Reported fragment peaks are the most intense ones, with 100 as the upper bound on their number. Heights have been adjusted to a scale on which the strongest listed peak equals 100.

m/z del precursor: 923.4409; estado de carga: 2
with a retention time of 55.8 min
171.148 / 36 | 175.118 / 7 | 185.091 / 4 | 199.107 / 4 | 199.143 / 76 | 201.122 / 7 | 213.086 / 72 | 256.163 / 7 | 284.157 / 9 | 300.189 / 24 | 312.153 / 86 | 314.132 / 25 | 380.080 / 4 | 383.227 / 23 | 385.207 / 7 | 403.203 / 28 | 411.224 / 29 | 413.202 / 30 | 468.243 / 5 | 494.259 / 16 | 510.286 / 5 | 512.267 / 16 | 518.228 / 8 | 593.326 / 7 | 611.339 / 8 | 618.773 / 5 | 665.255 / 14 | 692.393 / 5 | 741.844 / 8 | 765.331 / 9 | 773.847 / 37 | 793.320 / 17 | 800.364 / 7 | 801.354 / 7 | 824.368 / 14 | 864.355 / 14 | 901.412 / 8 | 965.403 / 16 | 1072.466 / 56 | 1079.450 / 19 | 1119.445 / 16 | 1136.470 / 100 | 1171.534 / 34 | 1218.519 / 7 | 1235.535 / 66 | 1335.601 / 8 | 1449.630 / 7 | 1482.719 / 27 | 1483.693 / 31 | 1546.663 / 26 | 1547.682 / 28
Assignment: VVTPDVVGNTAQM[Oxidation]DNNR
Match confidence: 0.99
Modifications: oxidation on M13; Elemental formula: C74H124N24O29S; Precursor mass error: -0.8 ppm; Explained intensity: 83%; Bonds covered: 13 of 16; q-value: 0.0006; Precursor neutral mass: 1844.867 Da
Explained peaks: 175.118 [y1 +R], 403.203 [y3 +NN], 518.228 [y4 +D], 793.320 [y6 +QM[Oxidation]], 864.355 [y7 +A], 965.403 [y8 +T], 1079.450 [y9 +N], 1136.470 [y10 +G], 1235.535 [y11 +V], 1449.630 [y13 +DV], 773.847 [y14++ +P], 824.368 [y15++ +T], 199.143 [b2 +VV], 300.189 [b3 +T], 512.267 [b5 +PD], 611.339 [b6 +V], 800.364 [y7-CH4SO], 901.412 [y8-CH4SO], 1072.466 [y10-CH4SO], 1119.445 [y10-NH3], 1171.534 [y11-CH4SO], 1218.519 [y11-NH3], 741.844 [y14-CH4SO++], 765.331 [y14-NH3++], 494.259 [b5-H2O], 593.326 [b6-H2O], 692.393 [b7-H2O], 171.148 [a2], 185.091 [int. PD-CO], 199.107 [int. TP], 201.122 [int. VT], 213.086 [int. PD], 256.163 [int. VVG], 312.153 [int. PDV], 314.132 [int. TPD], 411.224 [int. PDVV], 413.202 [int. VTPD], 468.243 [int. PDVVG]

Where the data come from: Peptides were produced with trypsin as the protease. Instrument | Q Exactive.